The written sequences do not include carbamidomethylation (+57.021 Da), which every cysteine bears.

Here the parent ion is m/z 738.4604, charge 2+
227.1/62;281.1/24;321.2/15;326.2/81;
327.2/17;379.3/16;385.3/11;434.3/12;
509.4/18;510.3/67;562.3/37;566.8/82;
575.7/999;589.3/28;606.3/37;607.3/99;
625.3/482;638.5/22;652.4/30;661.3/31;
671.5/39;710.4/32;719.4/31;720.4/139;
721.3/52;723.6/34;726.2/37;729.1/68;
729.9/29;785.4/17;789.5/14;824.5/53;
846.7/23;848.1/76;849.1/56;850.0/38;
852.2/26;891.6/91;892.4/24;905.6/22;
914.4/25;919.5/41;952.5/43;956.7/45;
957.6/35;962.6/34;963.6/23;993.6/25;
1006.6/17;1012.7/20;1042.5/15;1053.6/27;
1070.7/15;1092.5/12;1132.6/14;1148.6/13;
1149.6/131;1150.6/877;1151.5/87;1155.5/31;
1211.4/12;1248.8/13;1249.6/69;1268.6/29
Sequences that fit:
1. LLVPTQYVGAIIGK[+4.0251] (prob. 99%)
Modified residues: a SILAC label on K14
Intensity explained: 66%
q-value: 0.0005
From protein: Insulin-like growth factor 2 mRNA-binding protein 1 (IGF2BP1, Q9NZI8)
Residues: 200-213
Order not fixed by the main ion series: G9-A10, G13-K14
What each peak is:
227.1/62 (b2);281.1/24 (?);321.2/15 (y3);326.2/81 (b3);
327.2/17 (?);379.3/16 (?);385.3/11 (?);434.3/12 (y4);
509.4/18 (?);510.3/67 (?);562.3/37 (y6);566.8/82 (y11-18^2);
575.7/999 (y11^2);589.3/28 (?);606.3/37 (?);607.3/99 (?);
625.3/482 (y12^2);638.5/22 (?);652.4/30 (b6);661.3/31 (y7);
671.5/39 (?);710.4/32 (?);719.4/31 (?);720.4/139 (?);
721.3/52 (?);723.6/34 (?);726.2/37 (?);729.1/68 (?);
729.9/29 (?);785.4/17 (?);789.5/14 (?);824.5/53 (y8);
846.7/23 (?);848.1/76 (?);849.1/56 (?);850.0/38 (?);
852.2/26 (?);891.6/91 (?);892.4/24 (?);905.6/22 (?);
914.4/25 (b8);919.5/41 (?);952.5/43 (y9);956.7/45 (?);
957.6/35 (?);962.6/34 (?);963.6/23 (?);993.6/25 (?);
1006.6/17 (?);1012.7/20 (?);1042.5/15 (b10);1053.6/27 (y10);
1070.7/15 (?);1092.5/12 (?);1132.6/14 (y11-18);1148.6/13 (?);
1149.6/131 (?);1150.6/877 (y11);1151.5/87 (y11+i);1155.5/31 (b11);
1211.4/12 (?);1248.8/13 (?);1249.6/69 (y12);1268.6/29 (b12)

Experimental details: Sample source (organism): Homo sapiens. Recorded for this sample: strain: 293T; material: cell lysate; extract: streptavidin affinity purification. Digested with trypsin. Instrument of acquisition: LTQ Orbitrap Velos. The fragment scans are low resolution (about ±0.5 m/z).